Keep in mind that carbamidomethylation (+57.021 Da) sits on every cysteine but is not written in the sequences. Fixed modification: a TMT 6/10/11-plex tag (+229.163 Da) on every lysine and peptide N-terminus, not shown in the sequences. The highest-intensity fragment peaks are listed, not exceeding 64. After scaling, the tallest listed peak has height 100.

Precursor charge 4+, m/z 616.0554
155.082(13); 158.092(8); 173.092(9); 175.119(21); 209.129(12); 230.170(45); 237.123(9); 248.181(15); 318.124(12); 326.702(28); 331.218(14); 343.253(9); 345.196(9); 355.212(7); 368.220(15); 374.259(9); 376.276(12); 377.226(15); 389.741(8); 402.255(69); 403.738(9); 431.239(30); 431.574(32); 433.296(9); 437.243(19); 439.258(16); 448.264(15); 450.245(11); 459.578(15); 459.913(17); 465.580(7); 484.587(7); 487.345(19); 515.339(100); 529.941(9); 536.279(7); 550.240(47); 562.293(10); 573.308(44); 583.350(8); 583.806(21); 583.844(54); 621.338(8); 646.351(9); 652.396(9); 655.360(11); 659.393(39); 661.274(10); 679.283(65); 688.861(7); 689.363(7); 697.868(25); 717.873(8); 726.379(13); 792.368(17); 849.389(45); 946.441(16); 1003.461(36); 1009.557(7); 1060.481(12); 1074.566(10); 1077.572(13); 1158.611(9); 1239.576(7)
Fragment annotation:
int GP 155.082
y1-17 158.092
int TA 173.092
y1 175.119
cleaved tag 230.170
y2-17 318.124
b4(2+) 326.702
b1 331.218
b5-18(2+) 368.220
a2 374.259
b5(2+) 377.226
b2 402.255
b6-18(2+) 403.738
b7-18(2+) 439.258
b7(2+) 448.264
a3 487.345
b3 515.339
y4 550.240
b9-18(2+) 562.293
b4 652.396
y5-18 661.274
y5 679.283
y6 792.368
y7 849.389
y8 946.441
y9 1003.461
y10 1060.481
Proposed peptide: TAIHTAAMDM(ox)LGGPGIESQCR
Probability: 50%
Not ruled out: TAIHTAAM(ox)DMLGGPGIESQCR (40%)
These differ only in where the modification sits.
From protein: Hydroxysteroid dehydrogenase-like protein 2 (HSDL2, Q6YN16)
Position in protein: 199-219
Species: Homo sapiens
Observed mass: 2460.192 Da

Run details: The sample was obtained from Homo sapiens. Experimental condition: material: lung tissue; clinical group: never-smoker lung adenocarcinoma without EGFR or ALK alteration; extract: tryptic peptides, high-pH reversed-phase fraction, global proteome; fraction: 18. Proteins were cut into peptides with trypsin. The peptide ions were fragmented by HCD; the mass spectrometer was Q Exactive.